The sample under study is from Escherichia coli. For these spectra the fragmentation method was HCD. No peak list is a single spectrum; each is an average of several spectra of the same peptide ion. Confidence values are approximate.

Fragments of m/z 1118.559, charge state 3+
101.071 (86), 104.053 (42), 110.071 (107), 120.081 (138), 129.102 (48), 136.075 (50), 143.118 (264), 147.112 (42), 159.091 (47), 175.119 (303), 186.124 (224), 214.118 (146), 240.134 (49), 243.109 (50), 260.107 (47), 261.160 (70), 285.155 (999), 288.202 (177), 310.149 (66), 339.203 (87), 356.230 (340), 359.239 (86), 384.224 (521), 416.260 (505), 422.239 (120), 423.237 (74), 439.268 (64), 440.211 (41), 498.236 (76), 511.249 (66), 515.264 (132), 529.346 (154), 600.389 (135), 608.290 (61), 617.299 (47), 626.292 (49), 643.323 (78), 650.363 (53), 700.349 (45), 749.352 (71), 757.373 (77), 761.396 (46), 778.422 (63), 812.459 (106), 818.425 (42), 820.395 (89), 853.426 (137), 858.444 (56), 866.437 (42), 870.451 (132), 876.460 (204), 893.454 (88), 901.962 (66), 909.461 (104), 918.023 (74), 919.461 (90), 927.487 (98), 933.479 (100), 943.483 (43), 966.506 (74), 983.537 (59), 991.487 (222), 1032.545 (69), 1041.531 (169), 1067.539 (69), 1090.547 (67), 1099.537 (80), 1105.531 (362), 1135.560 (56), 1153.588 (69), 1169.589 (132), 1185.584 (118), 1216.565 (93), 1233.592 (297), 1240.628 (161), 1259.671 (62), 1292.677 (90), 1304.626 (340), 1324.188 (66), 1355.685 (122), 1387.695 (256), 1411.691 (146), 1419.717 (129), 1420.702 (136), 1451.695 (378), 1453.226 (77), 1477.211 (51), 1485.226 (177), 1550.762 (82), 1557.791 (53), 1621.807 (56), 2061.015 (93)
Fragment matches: 175.119 = y1 | 288.202 = y2 | 359.239 = y3 | 416.260 = y4 | 529.346 = y5 | 876.460 = y8 | 991.487 = y9 | 1105.531 = y10 | 1233.592 = y11 | 617.299 = y11 2+ | 1304.626 = y12 | 1451.695 = y13 | 1550.762 = y14 | 1621.807 = y15 | 2061.015 = y19 | 1099.537 = y20 2+ | 1185.584 = y22 2+ | 285.155 = b3 | 384.224 = b4 | 515.264 = b5 | 643.323 = b6 | 812.459 = y8-CH4SO | 858.444 = y8-H2O | 927.487 = y9-CH4SO | 1041.531 = y10-CH4SO | 1169.589 = y11-CH4SO | 1216.565 = y11-NH3 | 608.290 = y11-H2O 2+ | 1240.628 = y12-CH4SO | 1387.695 = y13-CH4SO | 1557.791 = y15-CH4SO | 1067.539 = y20-CH4SO 2+ | 1153.588 = y22-CH4SO 2+ | 1411.691 = y26-NH3 2+ | 1477.211 = y27-NH3 2+ | 498.236 = b5-NH3 | 626.292 = b6-NH3 | 853.426 = b8-H2O | 966.506 = b9-H2O | 893.454 = b17-H2O 2+ | 943.483 = b18-NH3 2+ | 143.118 = a2 | 356.230 = a4 | 186.124 = int. NV-CO | 214.118 = int. NV | 243.109 = int. QN | 260.107 = int. MQ | 310.149 = int. TAH | 423.237 = int. LTAH | 440.211 = int. PDVQ | 511.249 = int. PDVQA | 101.071 = imm. Q | 104.053 = imm. M | 110.071 = imm. H | 120.081 = imm. F
Matches:
1. GLNVMQN[+0.9840]LLTAHPDVQAVFAQNDEM[+15.9949]ALGALR, probability 95%
Elemental formula: C144H233N41O47S2
Calculated mass: 3352.6544 Da
Cleavages seen: 20 of 30
Protein match: Ribose import binding protein RbsB (rbsB, P02925)
Protein's organism: Escherichia coli
Order not shown by the fragments: G1-N3, N7-L9, T10-A11, P13-Q16, E24-A26